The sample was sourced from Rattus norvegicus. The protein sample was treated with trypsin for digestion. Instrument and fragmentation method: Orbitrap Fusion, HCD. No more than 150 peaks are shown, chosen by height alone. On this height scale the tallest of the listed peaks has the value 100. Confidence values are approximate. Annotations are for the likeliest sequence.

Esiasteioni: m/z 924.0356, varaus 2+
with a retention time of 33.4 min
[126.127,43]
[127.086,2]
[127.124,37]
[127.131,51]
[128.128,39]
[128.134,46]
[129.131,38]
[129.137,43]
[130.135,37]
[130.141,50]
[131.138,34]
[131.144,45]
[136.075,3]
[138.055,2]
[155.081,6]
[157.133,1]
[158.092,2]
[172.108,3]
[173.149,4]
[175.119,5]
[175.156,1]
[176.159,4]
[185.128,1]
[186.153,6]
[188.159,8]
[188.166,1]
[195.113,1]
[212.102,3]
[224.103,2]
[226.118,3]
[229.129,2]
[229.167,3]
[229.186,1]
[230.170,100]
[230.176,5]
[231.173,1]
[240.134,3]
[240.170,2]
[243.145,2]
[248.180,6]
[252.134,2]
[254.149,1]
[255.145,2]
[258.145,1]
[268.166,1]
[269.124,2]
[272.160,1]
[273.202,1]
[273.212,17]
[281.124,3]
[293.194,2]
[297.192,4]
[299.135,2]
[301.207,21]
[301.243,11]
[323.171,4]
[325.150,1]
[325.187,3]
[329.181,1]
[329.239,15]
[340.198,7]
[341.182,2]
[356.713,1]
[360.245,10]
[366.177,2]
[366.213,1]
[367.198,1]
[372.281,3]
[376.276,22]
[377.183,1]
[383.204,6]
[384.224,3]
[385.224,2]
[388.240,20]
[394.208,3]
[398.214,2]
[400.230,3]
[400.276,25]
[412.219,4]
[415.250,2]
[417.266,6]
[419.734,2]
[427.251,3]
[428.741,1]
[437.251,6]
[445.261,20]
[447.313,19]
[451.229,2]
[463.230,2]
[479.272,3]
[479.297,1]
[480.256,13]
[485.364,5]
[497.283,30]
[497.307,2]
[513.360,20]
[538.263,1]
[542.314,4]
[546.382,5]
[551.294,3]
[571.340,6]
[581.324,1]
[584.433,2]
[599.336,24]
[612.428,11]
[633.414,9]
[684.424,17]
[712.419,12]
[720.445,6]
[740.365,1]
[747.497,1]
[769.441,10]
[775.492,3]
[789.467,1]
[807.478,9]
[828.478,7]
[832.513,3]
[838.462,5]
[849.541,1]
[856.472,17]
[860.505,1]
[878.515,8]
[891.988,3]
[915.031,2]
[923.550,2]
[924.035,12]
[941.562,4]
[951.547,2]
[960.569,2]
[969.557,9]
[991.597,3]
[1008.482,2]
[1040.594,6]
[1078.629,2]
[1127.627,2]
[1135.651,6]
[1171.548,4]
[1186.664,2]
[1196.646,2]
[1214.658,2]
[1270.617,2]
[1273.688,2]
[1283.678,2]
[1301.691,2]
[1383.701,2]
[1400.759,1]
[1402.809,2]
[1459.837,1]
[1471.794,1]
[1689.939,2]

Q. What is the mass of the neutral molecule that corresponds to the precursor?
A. By the relation M = (m/z − 1.00728) × 2, M is 1846.057 Da.

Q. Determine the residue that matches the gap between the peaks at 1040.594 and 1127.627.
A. Between the peaks lies a gap of 87.033, matching serine (S), for which the residue mass is 87.032.

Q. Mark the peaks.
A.
reporter ion: 126.13
reporter ion: 127.12
reporter ion: 127.13
reporter ion: 128.13
reporter ion: 128.13
reporter ion: 129.13
reporter ion: 129.14
reporter ion: 130.14
reporter ion: 130.14
reporter ion: 131.14
reporter ion: 131.14
GPG internal: 212.10
cleaved tag: 230.17
cleaved tag 13C: 231.17
LGS-H2O internal: 240.13
SLA-H2O internal: 254.15
LGS internal: 258.15
PGL internal: 268.17
SLA internal: 272.16
a1: 273.21
SGPG internal: 299.14
b1: 301.21
GPGL internal: 325.19
GSLA internal: 329.18
a2: 360.25
y1: 376.28
b2: 388.24
PGLGS internal: 412.22
a3: 417.27
b3-H2O: 427.25
b3: 445.26
y2: 447.31
b4: 542.31
y3: 546.38
a5: 571.34
b5-H2O: 581.32
b5: 599.34
y4: 633.41
a6: 684.42
b6: 712.42
y5: 720.45
b7: 769.44
y6-H2O: 789.47
y6: 807.48
a8: 828.48
b8-H2O: 838.46
b8: 856.47
y7-H2O: 860.51
y7: 878.52
precursor-H2O^2+: 915.03
precursor^2+: 924.04
a9: 941.56
b9-H2O: 951.55
b9: 969.56
y8: 991.60
b10: 1040.59
y9: 1078.63
b11: 1127.63
y10: 1135.65
a12: 1186.66
b12-H2O: 1196.65
b12: 1214.66
a13: 1273.69
b13-H2O: 1283.68
b13: 1301.69
b14: 1400.76
y13: 1402.81
y14: 1459.84
b15: 1471.79

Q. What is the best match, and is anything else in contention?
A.
- [+229.1629]-ASGPGLGSLASSSVAK[+229.1629]: 99%
Probable co-eluting peptide: [+229.1629]-VALVYGQM[+15.9949]NEPPGAR [z=2] - y1 175.12, y4 400.23, b2 400.28, y5 497.28, b3 513.36, b4 612.43, y7 740.37, b5 775.49, b6 832.51, b7 960.57